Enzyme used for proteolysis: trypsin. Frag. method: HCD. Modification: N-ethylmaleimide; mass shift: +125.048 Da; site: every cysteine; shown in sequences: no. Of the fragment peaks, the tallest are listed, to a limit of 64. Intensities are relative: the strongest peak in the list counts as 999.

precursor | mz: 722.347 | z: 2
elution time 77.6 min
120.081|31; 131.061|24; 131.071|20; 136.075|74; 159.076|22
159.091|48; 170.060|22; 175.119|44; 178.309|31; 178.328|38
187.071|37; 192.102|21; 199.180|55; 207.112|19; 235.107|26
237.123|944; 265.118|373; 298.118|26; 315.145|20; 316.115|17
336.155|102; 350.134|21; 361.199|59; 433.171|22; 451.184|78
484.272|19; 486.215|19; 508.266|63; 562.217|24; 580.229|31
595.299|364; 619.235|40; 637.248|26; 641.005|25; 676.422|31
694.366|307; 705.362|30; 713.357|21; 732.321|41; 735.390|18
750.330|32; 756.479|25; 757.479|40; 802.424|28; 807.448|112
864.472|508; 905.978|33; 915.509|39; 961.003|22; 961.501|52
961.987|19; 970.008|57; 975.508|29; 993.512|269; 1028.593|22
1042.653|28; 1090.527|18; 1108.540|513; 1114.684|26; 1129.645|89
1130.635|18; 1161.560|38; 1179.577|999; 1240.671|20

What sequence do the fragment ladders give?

The precursor has m/z 722.347 and charge 2+, which gives a neutral mass of 1442.679 Da.

y series, C-terminal residue first, counted from water plus a proton (19.018):
y1 175.119: +156.101 = R
y2 361.199: +186.080 = W
y3 508.266: +147.067 = F
y4 595.299: +87.033 = S
y5 694.366: +99.067 = V
y6 807.448: +113.082 = L/I
y7 864.472: +57.024 = G
y8 993.512: +129.040 = E
y9 1108.540: +115.028 = D
y10 1179.577: +71.037 = A
The whole peptide (MH+) lies 264.11 above the last y ion, matching a gap (could be T + Y, in either order)

b series (read from the N-terminus; start 1.007, a proton):
b2 265.118: +264.111 = a gap (could be T + Y, in either order)
b3 336.155: +71.037 = A
b4 451.184: +115.029 = D
b5 580.229: +129.045 = E
b6 637.248: +57.019 = G
b7 750.330: +113.082 = L/I

Combined: <gap 264.111>ADEGLVSFWR. These steps give only the mass of each gap. Leu and Ile weigh the same, so both are written L.

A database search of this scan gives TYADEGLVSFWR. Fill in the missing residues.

- TY: calculated 264.111, observed 264.111
Total: 1442.683 Da calculated, 1442.679 Da from the precursor.

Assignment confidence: 99%
Annotation: y10+ = 1179.577, a2+ = 237.123, y9+ = 1108.540, y7+ = 864.472, b2+ = 265.118, y4+ = 595.299, y5+ = 694.366, y8+ = 993.512, y6+ = 807.448, b3+ = 336.155, b4+ = 451.184, imm Y = 136.075, y3+ = 508.266, y2+ = 361.199, imm W = 159.091, y1+ = 175.119, b7-H2O+ = 732.321, b6-H2O+ = 619.235, y10-H2O+ = 1161.560, int AD = 187.071, b7+ = 750.330, imm F = 120.081, b5+ = 580.229, y8-H2O+ = 975.508, int YA = 235.107, b6+ = 637.248, b5-H2O+ = 562.217, b4-H2O+ = 433.171, int AD-CO = 159.076, int YAD = 350.134, int YA-CO = 207.112, y9-H2O+ = 1090.527, int ADE = 316.115